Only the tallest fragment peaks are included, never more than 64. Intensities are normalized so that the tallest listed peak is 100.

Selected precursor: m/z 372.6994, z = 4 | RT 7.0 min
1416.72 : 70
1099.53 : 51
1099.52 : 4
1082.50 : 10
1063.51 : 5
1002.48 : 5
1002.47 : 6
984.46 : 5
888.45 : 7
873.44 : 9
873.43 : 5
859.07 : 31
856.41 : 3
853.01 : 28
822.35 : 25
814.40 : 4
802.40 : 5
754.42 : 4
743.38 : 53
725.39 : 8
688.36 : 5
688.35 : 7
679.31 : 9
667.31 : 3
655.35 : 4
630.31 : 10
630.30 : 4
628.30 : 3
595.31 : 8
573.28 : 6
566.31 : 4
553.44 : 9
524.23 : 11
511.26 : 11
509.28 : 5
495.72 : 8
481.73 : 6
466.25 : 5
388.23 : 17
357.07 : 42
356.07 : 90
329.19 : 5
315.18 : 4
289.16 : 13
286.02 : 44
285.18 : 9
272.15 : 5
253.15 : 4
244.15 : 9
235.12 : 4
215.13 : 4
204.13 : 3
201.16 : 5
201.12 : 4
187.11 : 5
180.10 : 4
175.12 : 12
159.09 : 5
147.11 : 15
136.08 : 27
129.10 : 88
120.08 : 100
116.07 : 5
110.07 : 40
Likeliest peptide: FLKPEANHYVGGR
Confidence: firm
Close rivals: none in contention
Calculated mass: 1486.7681 Da | Precursor error: +0.3 ppm | Explained intensity: 29% | Bond coverage: 8 of 12 | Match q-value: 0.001 | Neutral mass: 1486.768 Da | Residues whose order the peaks leave open: F1-K3, H8-Y9
Matched peaks:
  110.07 imm. H
  120.08 imm. F
  136.08 imm. Y
  175.12 y1
  289.16 y3
  388.23 y4
  688.35 y6
  802.40 y7
  856.41 y8-NH3
  873.43 y8
  984.46 y9-H2O
  1002.47 y9
  1082.50 y10-NH3
  1099.53 y10

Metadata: Cleaved with trypsin.